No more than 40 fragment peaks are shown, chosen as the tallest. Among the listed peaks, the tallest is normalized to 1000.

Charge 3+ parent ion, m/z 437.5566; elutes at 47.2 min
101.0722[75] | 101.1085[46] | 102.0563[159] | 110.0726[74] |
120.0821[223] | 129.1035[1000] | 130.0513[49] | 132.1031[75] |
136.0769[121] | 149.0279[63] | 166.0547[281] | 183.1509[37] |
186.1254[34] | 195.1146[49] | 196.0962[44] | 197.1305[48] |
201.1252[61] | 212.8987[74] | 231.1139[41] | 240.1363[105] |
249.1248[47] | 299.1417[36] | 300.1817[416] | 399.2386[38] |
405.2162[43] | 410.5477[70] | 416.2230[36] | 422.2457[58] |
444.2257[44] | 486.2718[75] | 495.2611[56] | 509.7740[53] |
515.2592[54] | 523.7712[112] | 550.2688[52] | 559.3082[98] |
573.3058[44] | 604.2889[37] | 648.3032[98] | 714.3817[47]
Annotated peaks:
* 166.0547 = y1
* 550.2688 = y4
* 405.2162 = b3
* 648.3032 = b5
* 523.7712 = b8^2
* 573.3058 = b9^2
* 201.1252 = y2-CH4SO
* 486.2718 = y4-CH4SO
* 714.3817 = y6-CH4SO
* 240.1363 = b2-H2O
* 101.1085 = a1
* 416.2230 = p-CH4SO^3
* 399.2386 = LRE internal
* 101.0722 = immonium Q
* 102.0563 = immonium E
* 120.0821 = immonium F
Top candidate: KEFQDLREVM[Oxidation] (prob. 99%)
PTMs: oxidation on M10; Error: +10.9 ppm; Explained intensity: 36%; Bonds covered: 5 of 9; Protein: mRNA export factor GLE1 (GLE1, Q53GS7); Species: Homo sapiens; Order not shown by the fragments: K1-F3, Q4-D5, R7-E8

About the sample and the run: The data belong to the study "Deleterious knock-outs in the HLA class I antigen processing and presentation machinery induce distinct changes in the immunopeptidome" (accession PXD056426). The analysed material came from Homo sapiens. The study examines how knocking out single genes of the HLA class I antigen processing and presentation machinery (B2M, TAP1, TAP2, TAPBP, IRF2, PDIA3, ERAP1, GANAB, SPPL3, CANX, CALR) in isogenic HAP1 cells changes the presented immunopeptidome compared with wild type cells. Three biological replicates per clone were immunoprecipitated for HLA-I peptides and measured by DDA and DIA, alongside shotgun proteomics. These are peptides measured without any protease digest. Instrument = Q Exactive HF; fragmentation = HCD.